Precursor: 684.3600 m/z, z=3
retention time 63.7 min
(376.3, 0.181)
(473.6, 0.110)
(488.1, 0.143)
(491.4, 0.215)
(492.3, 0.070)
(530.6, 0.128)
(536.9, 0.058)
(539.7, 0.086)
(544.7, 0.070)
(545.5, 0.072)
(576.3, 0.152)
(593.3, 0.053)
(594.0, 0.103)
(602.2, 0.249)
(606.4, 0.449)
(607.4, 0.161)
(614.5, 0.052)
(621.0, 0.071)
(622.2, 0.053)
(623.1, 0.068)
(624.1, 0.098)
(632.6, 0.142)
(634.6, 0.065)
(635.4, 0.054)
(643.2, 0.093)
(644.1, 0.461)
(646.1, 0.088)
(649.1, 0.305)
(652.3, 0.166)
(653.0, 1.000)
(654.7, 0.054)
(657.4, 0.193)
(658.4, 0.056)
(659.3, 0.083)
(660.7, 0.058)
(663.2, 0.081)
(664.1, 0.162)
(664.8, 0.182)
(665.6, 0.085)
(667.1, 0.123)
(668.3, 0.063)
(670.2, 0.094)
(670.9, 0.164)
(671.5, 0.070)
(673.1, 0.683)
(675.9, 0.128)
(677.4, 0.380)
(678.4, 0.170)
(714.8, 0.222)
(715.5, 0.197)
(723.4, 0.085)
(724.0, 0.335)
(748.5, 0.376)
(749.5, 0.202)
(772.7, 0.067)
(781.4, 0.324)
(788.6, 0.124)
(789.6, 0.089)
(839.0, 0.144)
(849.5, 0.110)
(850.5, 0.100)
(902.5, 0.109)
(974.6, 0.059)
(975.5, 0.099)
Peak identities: 376.3 (y1), 488.1 (b6++), 491.4 (y2), 492.3 (y2 isotope), 539.7 (y8++), 602.2 (b8++), 606.4 (y3), 607.4 (y3 isotope), 632.6 (y9++), 677.4 (y4), 678.4 (y4 isotope), 723.4 (b11++), 748.5 (y5), 749.5 (y5 isotope), 788.6 (b5), 849.5 (y6), 974.6 (b6)
Assignment: K[TMT6plex]LGEMWNNTAADDK[TMT6plex] (high)
Mods: a TMT 6/10/11-plex tag on K1 and a TMT 6/10/11-plex tag on K14 | Elemental formula: C83[13C]8H145N21[15N]2O28S | Calculated monoisotopic mass: 2050.0559 Da | Precursor error: +1.1 ppm | Cleavages seen: 8 of 13 | Observed mass: 2050.058 Da

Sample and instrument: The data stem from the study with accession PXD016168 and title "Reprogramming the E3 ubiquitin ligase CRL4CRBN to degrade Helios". Sampled organism(s): Homo sapiens. Experimental condition: run type: fraction series; strain: Jurkat; material: cells; health: T-cell acute lymphoblastic leukemia cell line; time: 4 hours; tmt channels: vehicle (DMSO) x3, ALV1 1 µM, ALV2 1 µM; fraction: 21. Protein cleavage by trypsin. Note that the data were acquired on Orbitrap Fusion Lumos with CID fragmentation. Fragment masses are of low resolution, good to about 0.5 m/z.